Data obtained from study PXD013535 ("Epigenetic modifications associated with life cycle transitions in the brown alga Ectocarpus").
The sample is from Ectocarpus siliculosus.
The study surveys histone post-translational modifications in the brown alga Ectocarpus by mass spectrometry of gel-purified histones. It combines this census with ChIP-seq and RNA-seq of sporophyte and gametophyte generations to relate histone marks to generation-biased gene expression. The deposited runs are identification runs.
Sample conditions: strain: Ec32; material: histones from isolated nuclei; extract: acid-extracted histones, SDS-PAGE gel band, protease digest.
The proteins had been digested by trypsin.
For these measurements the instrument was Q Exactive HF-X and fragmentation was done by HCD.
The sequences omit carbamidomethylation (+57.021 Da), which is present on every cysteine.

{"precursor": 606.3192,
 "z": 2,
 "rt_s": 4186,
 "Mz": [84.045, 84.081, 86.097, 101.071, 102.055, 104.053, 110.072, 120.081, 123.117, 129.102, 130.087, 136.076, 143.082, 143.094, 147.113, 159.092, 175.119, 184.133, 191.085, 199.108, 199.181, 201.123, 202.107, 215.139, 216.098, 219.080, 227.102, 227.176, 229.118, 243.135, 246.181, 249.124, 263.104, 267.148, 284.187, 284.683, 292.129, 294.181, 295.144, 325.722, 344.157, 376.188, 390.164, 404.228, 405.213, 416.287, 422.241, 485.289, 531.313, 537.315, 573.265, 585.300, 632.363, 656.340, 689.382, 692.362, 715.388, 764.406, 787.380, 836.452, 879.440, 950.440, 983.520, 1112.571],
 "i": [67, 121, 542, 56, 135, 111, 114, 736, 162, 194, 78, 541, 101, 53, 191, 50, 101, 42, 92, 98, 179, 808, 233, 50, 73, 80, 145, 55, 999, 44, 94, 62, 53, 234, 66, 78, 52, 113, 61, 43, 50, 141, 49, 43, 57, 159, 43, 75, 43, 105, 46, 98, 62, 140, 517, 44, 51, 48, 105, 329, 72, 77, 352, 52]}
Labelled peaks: 147.113 y1, 246.181 y2, 416.287 y4, 531.313 y5, 632.363 y6, 689.382 y7, 836.452 y8, 983.520 y9, 1112.571 y10, 229.118 b2, 376.188 b3, 129.102 y1-H2O, 130.087 y1-NH3, 201.123 a2, 267.148 int. FF-CO, 295.144 int. FF, 84.045 immonium E-H2O, 84.081 immonium K-NH3, 86.097 immonium L/I, 102.055 immonium E, 120.081 immonium F
Candidate: VEFFGTDGLVK
ID confidence: 99%
Modified residues: none
Formula: C57H86N12O17
Theoretical neutral mass: 1210.6234 Da
Share of listed intensity explained: 60%
Bond coverage: 9 of 10
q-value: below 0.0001
Source protein: Oxidoreductase, NAD-binding, myo-inositol 2-dehydrogenase (Esi_0110_0059, D7FHR9)
Position in protein: 275-285
Organism: Ectocarpus siliculosus
Precursor neutral mass: 1210.624 Da
Order not fixed by the main ion series: G8-L9
Looks chimeric with: LINTGAAPEYMAYQFK [z=3] - 227.176 b2, 294.181 y2, 422.241 y3, 585.300 y4, 656.340 y5, 787.380 y6, 950.440 y7